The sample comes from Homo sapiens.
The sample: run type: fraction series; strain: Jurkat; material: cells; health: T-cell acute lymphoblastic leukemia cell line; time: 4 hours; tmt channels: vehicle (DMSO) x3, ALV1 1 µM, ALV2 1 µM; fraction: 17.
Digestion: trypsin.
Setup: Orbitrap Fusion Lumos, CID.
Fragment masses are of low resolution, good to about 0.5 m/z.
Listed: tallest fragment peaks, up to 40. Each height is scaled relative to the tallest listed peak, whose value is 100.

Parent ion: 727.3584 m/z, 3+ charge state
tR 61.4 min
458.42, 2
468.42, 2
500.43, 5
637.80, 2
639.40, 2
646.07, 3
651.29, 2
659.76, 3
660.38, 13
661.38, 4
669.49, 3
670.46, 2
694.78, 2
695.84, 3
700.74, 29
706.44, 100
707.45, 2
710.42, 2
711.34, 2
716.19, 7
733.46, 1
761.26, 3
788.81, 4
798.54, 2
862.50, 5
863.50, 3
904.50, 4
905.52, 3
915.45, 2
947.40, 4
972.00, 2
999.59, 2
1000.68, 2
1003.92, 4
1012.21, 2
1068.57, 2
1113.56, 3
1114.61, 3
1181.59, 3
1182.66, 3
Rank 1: [TMT6plex]-QAAC[Carbamidomethyl]PFYNHEQM[Oxidation]GLLR (prob. 0.99)
Molecular formula: C92[13C]4H147N26[15N]O27S2 | Theoretical neutral mass: 2179.0506 Da | Error: +1.3 ppm | Share of listed intensity explained: 19% | Backbone bonds with an ion: 6 of 15 | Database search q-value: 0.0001
Annotated peaks: b(4) (660.38) | y(7) (862.50) | b(6) (904.50) | b(4) M+1 (661.38) | b(8) (1181.59) | b(6) M+1 (905.52) | y(7) M+1 (863.50) | b(8) M+1 (1182.66) | b(9)++ (659.76) | y(9) (1113.56) | y(8) (999.59) | y(6) (733.46)